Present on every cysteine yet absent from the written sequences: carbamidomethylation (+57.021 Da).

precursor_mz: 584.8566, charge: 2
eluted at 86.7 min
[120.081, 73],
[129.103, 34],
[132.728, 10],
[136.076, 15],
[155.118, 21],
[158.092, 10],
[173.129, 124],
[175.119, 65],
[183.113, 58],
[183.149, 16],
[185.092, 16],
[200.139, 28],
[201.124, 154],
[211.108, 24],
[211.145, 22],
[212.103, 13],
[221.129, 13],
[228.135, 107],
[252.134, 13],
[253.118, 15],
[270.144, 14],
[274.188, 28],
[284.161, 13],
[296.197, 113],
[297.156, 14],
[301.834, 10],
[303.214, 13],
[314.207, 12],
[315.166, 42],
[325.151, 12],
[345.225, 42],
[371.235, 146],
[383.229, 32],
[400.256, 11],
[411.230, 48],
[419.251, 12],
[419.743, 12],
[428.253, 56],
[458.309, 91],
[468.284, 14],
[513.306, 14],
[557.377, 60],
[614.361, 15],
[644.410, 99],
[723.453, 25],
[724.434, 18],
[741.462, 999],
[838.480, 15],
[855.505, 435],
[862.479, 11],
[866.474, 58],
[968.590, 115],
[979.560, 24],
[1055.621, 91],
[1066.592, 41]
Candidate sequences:
  LSINPSVLAVR [near certain]
PTMs: none; Chemical formula: C52H93N15O15; Cleavages seen: 10 of 10; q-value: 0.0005; Protein's organism: Stylophora pistillata; Precursor neutral mass: 1167.699 Da
Fragment assignments: y1-NH3 at 158.092 | a2 at 173.129 | y1 at 175.119 | b2-H2O at 183.113 | internal PS at 185.092 | internal IN-CO at 200.139 | b2 at 201.124 | internal NP at 212.103 | internal IN at 228.135 | y2 at 274.188 | internal PSV at 284.161 | b3-H2O at 296.197 | internal SIN-H2O at 297.156 | b3 at 314.207 | internal SIN at 315.166 | y3 at 345.225 | y7^2 at 371.235 | a4 at 400.256 | y8-H2O^2 at 419.251 | y8-NH3^2 at 419.743 | b4 at 428.253 | y4 at 458.309 | internal PSVLA at 468.284 | y5 at 557.377 | y6 at 644.410 | y7-H2O at 723.453 | y7-NH3 at 724.434 | y7 at 741.462 | y8-NH3 at 838.480 | y8 at 855.505 | y9 at 968.590 | y10 at 1055.621

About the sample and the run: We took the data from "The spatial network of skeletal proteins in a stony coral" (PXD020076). The sample was taken from Stylophora pistillata. Recorded for this sample: material: skeleton (cleaned skeletal powder); treatment: BS3 cross-linking; extract: EDTA-soluble skeletal organic matrix. The protease used was trypsin. Note that the instrument was Q Exactive HF.